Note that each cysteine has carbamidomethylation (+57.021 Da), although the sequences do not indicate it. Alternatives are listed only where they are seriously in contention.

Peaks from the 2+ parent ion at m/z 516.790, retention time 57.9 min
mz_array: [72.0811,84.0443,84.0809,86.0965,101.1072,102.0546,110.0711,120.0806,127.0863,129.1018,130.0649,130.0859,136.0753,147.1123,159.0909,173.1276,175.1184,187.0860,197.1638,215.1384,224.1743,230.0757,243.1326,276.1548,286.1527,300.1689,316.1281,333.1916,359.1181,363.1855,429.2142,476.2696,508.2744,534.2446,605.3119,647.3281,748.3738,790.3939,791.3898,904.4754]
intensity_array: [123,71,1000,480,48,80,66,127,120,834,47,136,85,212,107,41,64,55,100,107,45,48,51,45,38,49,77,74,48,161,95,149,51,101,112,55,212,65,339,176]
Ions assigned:
84.0443: E-H2O immonium
84.0809: K-NH3 immonium
86.0965: L/I immonium
101.1072: a1
102.0546: E immonium
129.1018: y1-H2O
130.0859: y1-NH3
147.1123: y1
159.0909: W immonium
224.1743: b2-H2O
276.1548: y2
363.1855: y3
429.2142: int LWE
476.2696: y4
508.2744: precursor-NH3²⁺
605.3119: y5
791.3898: y6
904.4754: y7
Match: KLWELSEK
ID confidence: near certain
Mods: none
Chemical formula: C48H77N11O14
Theoretical neutral mass: 1031.5651 Da
Backbone bonds with an ion: 7 of 7

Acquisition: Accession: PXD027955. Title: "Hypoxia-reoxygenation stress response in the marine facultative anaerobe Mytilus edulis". Sample from Mytilus edulis. Experimental condition: material: digestive gland mitochondria; extract: phosphoprotein enrichment; treatment: normoxic control. Enzyme: trypsin. Acquisition instrument: Q Exactive.